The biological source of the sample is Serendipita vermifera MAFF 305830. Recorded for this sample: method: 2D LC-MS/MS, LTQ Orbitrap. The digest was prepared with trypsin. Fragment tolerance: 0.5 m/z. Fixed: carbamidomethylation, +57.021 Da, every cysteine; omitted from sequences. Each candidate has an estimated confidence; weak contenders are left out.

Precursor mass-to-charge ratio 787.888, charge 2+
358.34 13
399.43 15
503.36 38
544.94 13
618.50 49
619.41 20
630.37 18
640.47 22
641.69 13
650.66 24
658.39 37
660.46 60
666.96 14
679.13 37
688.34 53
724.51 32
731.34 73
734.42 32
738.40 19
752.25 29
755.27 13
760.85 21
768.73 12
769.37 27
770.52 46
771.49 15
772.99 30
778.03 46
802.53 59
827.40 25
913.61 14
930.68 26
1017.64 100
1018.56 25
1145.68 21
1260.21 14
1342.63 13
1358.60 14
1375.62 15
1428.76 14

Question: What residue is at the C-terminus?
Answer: Lysine, K.

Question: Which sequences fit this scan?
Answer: SLGGDQSQALDDAVAK - secure

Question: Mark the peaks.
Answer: 503.36 -> y5+, 618.50 -> y6+, 731.34 -> y7+, 802.53 -> y8+, 930.68 -> y9+, 1017.64 -> y10+, 1145.68 -> y11+, 1428.76 -> b15+, 913.61 -> y9-NH3+, 827.40 -> b9-NH3+, 619.41 -> y6+ iso1, 1018.56 -> y10+ iso1